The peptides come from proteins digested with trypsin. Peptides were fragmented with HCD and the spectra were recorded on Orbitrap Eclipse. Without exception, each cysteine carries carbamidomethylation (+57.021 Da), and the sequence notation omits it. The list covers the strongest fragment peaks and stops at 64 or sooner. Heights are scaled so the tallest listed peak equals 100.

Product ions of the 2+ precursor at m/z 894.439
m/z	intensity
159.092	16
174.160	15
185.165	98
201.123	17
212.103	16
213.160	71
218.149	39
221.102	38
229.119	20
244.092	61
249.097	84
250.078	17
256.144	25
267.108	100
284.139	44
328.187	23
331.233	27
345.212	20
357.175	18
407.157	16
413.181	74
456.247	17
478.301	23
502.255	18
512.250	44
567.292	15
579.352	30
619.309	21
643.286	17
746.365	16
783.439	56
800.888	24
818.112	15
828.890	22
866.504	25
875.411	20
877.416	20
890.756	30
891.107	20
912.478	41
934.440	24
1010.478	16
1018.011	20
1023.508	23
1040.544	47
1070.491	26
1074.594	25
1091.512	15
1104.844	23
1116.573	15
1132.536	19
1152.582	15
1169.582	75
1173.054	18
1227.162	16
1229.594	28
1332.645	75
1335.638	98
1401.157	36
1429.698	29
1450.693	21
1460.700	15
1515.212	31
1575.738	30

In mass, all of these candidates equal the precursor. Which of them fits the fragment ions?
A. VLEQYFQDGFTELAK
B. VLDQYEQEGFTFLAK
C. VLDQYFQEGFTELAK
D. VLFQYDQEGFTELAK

Answer: B

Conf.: 0.99
Annotation: 218.149 y2 +AK; 331.233 y3 +L; 478.301 y4 +F; 579.352 y5 +T; 783.439 y7 +GF; 912.478 y8 +E; 1040.544 y9 +Q; 1169.582 y10 +E; 1332.645 y11 +Y; 1460.700 y12 +Q; 1575.738 y13 +D; 213.160 b2 +VL; 328.187 b3 +D; 456.247 b4 +Q; 619.309 b5 +Y; 201.123 y2-NH3; 1023.508 y9-NH3; 185.165 a2; 357.175 LDQ internal; 407.157 DQY internal